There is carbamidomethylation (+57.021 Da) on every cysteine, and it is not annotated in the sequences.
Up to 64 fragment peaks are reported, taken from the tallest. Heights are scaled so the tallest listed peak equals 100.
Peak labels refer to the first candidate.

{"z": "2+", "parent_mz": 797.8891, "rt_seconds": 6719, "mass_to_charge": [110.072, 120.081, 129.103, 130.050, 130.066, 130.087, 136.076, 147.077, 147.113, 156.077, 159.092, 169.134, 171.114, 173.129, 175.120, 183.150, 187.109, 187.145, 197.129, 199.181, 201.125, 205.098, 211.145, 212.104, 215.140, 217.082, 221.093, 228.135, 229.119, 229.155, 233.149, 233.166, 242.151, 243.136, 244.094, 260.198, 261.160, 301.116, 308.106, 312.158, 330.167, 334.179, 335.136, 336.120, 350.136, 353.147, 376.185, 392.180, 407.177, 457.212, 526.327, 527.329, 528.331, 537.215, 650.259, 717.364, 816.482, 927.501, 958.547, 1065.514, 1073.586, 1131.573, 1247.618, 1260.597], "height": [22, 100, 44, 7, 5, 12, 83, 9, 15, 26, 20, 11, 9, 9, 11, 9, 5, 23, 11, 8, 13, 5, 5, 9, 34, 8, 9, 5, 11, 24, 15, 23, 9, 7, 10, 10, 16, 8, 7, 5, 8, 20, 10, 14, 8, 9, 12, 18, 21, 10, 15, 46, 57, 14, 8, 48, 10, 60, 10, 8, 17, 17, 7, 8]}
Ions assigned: 147.113: y1, 261.160: y3, 376.185: y4, 717.364: y7, 927.501: y9, 221.093: b2, 336.120: b3, 129.103: y1-H2O, 130.087: y1-NH3, 187.109: y2-NH3, 650.259: b6-H2O, 301.116: int. GDQ, 457.212: int. PMID, 120.081: immonium F, 136.076: immonium Y
Top hit: YGDQGFPLPMIDGGK (confident)
Modifications: none
Elemental formula: C72H107N17O22S
Theoretical neutral mass: 1593.7497 Da
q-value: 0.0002

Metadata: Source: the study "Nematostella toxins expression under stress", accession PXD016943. The sample under study is from Nematostella vectensis. Experimental condition: material: whole polyps (3 females pooled); strain: North Carolina population; treatment: control (20 °C, normal conditions). The protease here was trypsin. Acquisition: HCD on Q Exactive.